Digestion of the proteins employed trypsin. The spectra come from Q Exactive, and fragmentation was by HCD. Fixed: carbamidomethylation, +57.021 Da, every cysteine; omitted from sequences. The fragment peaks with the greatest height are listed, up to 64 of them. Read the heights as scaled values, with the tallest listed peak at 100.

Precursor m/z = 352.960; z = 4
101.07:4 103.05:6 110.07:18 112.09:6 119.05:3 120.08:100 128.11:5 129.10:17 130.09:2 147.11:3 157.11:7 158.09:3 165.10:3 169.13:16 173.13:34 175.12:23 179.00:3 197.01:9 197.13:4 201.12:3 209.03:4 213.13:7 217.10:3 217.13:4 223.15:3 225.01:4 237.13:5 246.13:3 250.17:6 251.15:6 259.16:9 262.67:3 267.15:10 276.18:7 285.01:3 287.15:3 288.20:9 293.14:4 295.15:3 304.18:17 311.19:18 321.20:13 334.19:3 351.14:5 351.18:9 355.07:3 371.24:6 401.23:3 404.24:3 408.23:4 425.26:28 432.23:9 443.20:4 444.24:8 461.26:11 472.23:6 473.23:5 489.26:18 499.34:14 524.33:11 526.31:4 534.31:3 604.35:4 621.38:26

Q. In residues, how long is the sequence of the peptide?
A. Residues: 12.

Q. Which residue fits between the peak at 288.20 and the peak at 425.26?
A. The peaks are 137.06 apart, matching histidine (H) with residue mass 137.06.

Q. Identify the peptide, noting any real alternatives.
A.
1. RFQGVSLPVHLR (prob. 99%)

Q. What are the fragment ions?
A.
120.08 immonium F
173.13 internal SL-CO
425.26 y3
621.38 y5
175.12 y1
489.26 b4
110.07 immonium H
311.19 y5²⁺
304.18 b2
169.13 internal PV-CO
524.33 y4
461.26 a4
432.23 b3
288.20 y2
213.13 y3²⁺
276.18 a2
157.11 y1-H2O
472.23 b4-NH3
112.09 immonium R-NH3
251.15 internal HL
237.13 internal VH
408.23 y3-NH3
101.07 immonium Q
197.13 internal PV
604.35 y5-NH3
334.19 internal PVH
223.15 internal HL-CO
201.12 internal SL
262.67 y4²⁺
404.24 a3
158.09 y1-NH3
287.15 b2-NH3

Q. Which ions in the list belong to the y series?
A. y1, y2, y3, y4 and y5.

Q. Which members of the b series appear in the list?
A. b2, b3 and b4.

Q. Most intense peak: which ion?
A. Peak m/z 120.08 -> immonium F: the immonium ion of phenylalanine.